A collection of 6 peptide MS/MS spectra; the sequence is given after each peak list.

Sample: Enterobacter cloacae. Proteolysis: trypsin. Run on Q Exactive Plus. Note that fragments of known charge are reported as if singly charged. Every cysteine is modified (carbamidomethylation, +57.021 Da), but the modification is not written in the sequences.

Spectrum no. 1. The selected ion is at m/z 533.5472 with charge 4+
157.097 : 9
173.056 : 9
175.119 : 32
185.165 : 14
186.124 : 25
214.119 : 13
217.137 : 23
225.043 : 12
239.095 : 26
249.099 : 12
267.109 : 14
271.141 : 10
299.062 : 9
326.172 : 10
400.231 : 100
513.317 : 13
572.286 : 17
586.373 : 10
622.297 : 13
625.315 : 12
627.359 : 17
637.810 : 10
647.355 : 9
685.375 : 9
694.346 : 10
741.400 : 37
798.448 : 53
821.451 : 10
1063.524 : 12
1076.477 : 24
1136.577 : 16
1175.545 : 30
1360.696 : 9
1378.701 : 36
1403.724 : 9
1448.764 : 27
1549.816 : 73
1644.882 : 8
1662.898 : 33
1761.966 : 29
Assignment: GVNVVLTTGRPYAGVHSYLK
ID confidence: 90%
Formula: C97H155N27O27
Interpreted peaks:
* 157.097 = b2
* 271.141 = b3
* 625.315 = internal PYAGVH
* 647.355 = y5
* 1448.764 = y13
* 1549.816 = y14
* 1644.882 = y15-H2O
* 1662.898 = y15
* 1761.966 = y16

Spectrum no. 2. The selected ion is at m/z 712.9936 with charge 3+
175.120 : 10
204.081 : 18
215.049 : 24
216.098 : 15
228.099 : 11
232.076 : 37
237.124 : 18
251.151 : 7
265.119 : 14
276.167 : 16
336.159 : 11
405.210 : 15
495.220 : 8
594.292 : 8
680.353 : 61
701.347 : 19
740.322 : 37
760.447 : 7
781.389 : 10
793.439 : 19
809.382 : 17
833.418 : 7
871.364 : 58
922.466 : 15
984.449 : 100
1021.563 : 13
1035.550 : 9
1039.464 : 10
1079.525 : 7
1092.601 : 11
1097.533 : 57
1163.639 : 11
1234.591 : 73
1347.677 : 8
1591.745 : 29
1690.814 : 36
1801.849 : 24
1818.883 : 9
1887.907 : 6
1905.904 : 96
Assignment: ACSQVDELHIIMGYDETR
ID confidence: 99%
Formula: C89H141N25O32S2
Interpreted peaks:
* 175.120 = y1
* 204.081 = a2
* 216.098 = internal SQ
* 232.076 = b2
* 251.151 = internal LH
* 276.167 = y2
* 405.210 = y3
* 495.220 = internal DELH
* 740.322 = y6
* 809.382 = b14^2
* 871.364 = y7
* 984.449 = y8
* 1079.525 = y9-H2O
* 1097.533 = y9
* 1234.591 = y10
* 1347.677 = y11
* 1591.745 = y13
* 1690.814 = y14
* 1801.849 = y15-NH3
* 1818.883 = y15
* 1887.907 = y16-H2O
* 1905.904 = y16

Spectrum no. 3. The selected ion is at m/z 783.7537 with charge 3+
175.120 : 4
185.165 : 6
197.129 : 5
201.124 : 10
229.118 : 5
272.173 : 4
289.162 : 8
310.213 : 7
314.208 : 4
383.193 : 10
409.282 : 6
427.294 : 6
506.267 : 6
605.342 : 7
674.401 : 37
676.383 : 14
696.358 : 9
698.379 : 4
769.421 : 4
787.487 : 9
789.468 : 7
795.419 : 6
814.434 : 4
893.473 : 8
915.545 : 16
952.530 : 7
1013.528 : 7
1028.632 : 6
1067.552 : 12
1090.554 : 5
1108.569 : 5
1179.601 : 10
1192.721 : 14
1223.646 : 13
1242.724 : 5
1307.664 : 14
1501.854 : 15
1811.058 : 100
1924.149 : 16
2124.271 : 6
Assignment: DKADIVTAAQIGVDYLAVSFPR
ID confidence: 99%
Formula: C106H169N27O33
Interpreted peaks:
* 175.120 = y1
* 272.173 = y2
* 314.208 = internal IVT
* 605.342 = y5
* 676.383 = y6
* 789.468 = y7
* 795.419 = y15-NH3^2
* 814.434 = b8
* 952.530 = y8
* 1013.528 = b10
* 1067.552 = y9
* 1223.646 = y11

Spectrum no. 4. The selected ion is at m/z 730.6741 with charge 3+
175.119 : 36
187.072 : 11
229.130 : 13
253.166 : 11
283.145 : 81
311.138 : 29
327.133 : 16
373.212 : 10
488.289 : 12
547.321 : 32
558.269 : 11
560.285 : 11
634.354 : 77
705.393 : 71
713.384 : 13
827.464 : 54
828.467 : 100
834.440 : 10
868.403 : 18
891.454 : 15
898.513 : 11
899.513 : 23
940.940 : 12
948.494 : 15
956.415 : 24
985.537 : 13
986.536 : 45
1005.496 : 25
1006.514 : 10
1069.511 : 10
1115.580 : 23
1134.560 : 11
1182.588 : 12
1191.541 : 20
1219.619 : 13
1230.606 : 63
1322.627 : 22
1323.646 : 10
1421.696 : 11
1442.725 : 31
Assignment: YFFSSHVSTEGGGEASSTAIR
ID confidence: 99%
Formula: C95H140N26O34
Interpreted peaks:
* 175.119 = y1
* 187.072 = internal EG
* 283.145 = a2
* 311.138 = b2
* 373.212 = internal STAI
* 547.321 = y5
* 634.354 = y6
* 705.393 = y7
* 834.440 = y8
* 868.403 = b7
* 891.454 = y9
* 1005.496 = y11
* 1134.560 = y12
* 1322.627 = y14
* 1421.696 = y15

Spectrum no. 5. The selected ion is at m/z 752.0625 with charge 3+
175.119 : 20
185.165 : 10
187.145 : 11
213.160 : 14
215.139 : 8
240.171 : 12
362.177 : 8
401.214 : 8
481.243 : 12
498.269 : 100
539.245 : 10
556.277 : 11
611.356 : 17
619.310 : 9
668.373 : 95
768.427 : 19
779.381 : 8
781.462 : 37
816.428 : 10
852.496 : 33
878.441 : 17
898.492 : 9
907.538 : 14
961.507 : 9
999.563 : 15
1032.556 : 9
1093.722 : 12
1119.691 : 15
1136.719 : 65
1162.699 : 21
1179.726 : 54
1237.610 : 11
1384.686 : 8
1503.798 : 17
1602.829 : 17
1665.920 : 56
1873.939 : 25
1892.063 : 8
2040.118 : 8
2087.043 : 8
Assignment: QNDVVLVEEGATFAIGLPPER
ID confidence: 99%
Formula: C100H160N26O33
Interpreted peaks:
* 175.119 = y1
* 185.165 = internal VL-CO
* 213.160 = internal VL
* 401.214 = y3
* 481.243 = y4-NH3
* 498.269 = y4
* 539.245 = b5-NH3
* 556.277 = b5
* 611.356 = y5
* 668.373 = y6
* 768.427 = b7
* 781.462 = y7
* 852.496 = y8
* 999.563 = y9
* 1237.610 = b12-H2O
* 1384.686 = b13-H2O

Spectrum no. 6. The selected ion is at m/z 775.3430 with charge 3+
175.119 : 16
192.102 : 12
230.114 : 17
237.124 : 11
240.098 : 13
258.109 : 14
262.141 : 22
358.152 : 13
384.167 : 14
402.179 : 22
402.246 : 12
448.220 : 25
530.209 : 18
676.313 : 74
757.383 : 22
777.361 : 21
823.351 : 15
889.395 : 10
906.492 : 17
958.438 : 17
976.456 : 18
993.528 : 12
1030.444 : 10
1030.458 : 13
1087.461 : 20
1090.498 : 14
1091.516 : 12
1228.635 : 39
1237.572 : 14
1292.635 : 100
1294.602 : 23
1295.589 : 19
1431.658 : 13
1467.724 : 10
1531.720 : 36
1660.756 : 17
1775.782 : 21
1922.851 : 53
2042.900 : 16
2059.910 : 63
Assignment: YTHFDAGTHGFNAQTPMWDK
ID confidence: 99%
Formula: C105H142N28O31S
Interpreted peaks:
* 230.114 = internal QT
* 237.124 = a2
* 262.141 = y2
* 384.167 = b3-H2O
* 402.179 = b3
* 448.220 = y3
* 530.209 = internal PMWD
* 676.313 = y5
* 777.361 = y6
* 958.438 = y8-H2O
* 976.456 = y8
* 1030.444 = b9
* 1030.458 = y18^2
* 1087.461 = b10
* 1090.498 = y9
* 1237.572 = y10
* 1294.602 = y11
* 1431.658 = y12
* 1660.756 = y15
* 1775.782 = y16
* 1922.851 = y17
* 2042.900 = y18-NH3
* 2059.910 = y18